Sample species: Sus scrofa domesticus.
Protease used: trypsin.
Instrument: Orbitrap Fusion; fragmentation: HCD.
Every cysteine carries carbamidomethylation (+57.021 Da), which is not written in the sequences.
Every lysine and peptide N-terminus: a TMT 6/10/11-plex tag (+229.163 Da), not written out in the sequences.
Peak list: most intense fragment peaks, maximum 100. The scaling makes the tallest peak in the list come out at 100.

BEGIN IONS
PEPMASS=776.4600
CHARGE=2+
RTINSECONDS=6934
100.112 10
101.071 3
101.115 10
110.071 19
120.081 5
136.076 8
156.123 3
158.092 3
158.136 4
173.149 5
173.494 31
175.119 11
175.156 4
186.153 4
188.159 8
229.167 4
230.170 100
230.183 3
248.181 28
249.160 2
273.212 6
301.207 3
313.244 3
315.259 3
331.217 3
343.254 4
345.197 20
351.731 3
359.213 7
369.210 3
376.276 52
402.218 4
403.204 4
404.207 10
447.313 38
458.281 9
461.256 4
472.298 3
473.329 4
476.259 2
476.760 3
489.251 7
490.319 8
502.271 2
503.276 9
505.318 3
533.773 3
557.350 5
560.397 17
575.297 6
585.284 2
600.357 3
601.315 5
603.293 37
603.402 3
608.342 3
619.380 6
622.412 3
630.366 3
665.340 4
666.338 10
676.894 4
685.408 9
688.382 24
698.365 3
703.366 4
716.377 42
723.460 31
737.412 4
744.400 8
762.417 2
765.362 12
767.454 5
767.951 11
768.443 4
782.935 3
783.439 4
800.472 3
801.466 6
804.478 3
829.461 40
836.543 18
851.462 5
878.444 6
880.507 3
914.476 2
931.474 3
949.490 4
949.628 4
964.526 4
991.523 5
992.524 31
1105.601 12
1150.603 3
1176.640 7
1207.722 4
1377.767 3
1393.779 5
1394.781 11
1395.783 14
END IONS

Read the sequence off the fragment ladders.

Neutral mass 1550.905 Da (precursor m/z 776.4600, 2+).

y series, read from the C-terminus, beginning at water plus a proton (19.018):
y1 376.276: +357.258 = K(+229.16)
y2 447.313: +71.037 = A
y3 560.397: +113.084 = L/I
y4 723.460: +163.063 = Y
y5 836.543: +113.083 = L/I
y6 949.628: +113.085 = L/I
y(n) 1207.722: +258.094 = a gap consistent with E + E
MH+ - last y ion: 344.19 = D with the terminal +229.16

b-ion series, N-terminus onward, starting at 1.007 (a proton):
b1 345.197: +344.190 = D with the terminal +229.16
b2 402.218: +57.021 = G
b3 489.251: +87.033 = S
b4 603.293: +114.042 = N
b5 716.377: +113.084 = L/I
b6 829.461: +113.084 = L/I
b7 992.524: +163.063 = Y
b8 1105.601: +113.077 = L/I
b9 1176.640: +71.039 = A
MH+ less water exceeds the last b ion by 357.26, corresponding to K(+229.16)

Peptide match DGSNIIYIAK; calc. mass 1550.907 Da. These steps cannot tell L from I.

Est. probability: 0.99
Assigned peaks:
* 136.076 = imm(Y)
* 230.170 = whole tag
* 345.197 = b1
* 376.276 = y1
* 402.218 = b2
* 447.313 = y2
* 461.256 = a3
* 489.251 = b3
* 560.397 = y3
* 575.297 = a4
* 585.284 = b4-18
* 603.293 = b4
* 688.382 = a5
* 698.365 = b5-18
* 716.377 = b5
* 723.460 = y4
* 767.454 = prec-18^2
* 767.951 = prec-17^2
* 801.466 = a6
* 829.461 = b6
* 836.543 = y5
* 949.628 = y6
* 964.526 = a7
* 992.524 = b7
* 1105.601 = b8
* 1176.640 = b9
* 1207.722 = y9